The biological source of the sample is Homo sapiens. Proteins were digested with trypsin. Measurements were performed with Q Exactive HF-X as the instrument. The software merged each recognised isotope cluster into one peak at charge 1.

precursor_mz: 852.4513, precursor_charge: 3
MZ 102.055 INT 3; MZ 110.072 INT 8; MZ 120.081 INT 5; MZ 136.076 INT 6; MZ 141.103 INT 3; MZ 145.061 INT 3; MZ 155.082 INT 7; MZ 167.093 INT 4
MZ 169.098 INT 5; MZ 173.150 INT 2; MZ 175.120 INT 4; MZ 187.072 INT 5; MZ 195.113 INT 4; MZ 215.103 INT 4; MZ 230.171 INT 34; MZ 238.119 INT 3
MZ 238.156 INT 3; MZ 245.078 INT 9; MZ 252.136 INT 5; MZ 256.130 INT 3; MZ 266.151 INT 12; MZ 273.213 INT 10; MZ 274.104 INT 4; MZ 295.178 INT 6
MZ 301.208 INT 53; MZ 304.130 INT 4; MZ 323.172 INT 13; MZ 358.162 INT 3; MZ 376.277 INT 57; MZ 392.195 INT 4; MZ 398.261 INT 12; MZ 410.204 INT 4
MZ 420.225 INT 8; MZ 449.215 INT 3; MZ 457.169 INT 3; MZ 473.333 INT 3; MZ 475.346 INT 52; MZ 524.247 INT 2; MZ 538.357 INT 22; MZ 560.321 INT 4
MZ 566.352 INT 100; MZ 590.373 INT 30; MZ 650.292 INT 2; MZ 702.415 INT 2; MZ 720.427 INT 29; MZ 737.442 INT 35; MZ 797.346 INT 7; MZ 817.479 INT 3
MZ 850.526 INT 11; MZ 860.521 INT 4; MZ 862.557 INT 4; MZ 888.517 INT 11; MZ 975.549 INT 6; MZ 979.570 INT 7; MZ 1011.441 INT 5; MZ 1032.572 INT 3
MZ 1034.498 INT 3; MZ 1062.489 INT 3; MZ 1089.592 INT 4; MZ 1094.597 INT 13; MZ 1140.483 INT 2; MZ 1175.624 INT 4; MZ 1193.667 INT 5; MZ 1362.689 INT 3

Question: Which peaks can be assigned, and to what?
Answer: 376.277: y1 +K[TMT6plex], 475.346: y2 +V, 590.373: y3 +D, 737.442: y4 +F, 850.526: y5 +L, 979.570: y6 +E, 1094.597: y7 +D, 1193.667: y8 +V, 301.208: b1 +[TMT6plex]-A, 398.261: b2 +P, 566.352: b4 +PA, 720.427: b6 +PG, 817.479: b7 +P, 888.517: b8 +A, 975.549: b9 +S, 1032.572: b10 +G, 1089.592: b11 +G, 1362.689: b14 +SGE, 702.415: b6-18, 273.213: a1, 538.357: a4, 860.521: a8, 141.103: internal PA-28, 145.061: internal SG, 155.082: internal PG, 169.098: internal PA, 187.072: internal GE, 195.113: internal PP, 215.103: internal VD, 238.119: internal PAS-18, 245.078: internal DE, 252.136: internal PGP, 256.130: internal PAS, 266.151: internal PPA, 274.104: internal SGE, 323.172: internal PAPG, 358.162: internal DEL, 410.204: internal PGPAS, 420.225: internal PPAPG, 102.055: E immonium, 120.081: F immonium, 230.171: cleaved tag

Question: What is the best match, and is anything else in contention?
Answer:
  [TMT6plex]-APPAPGPASGGSGEVDELFDVK[TMT6plex] [very high]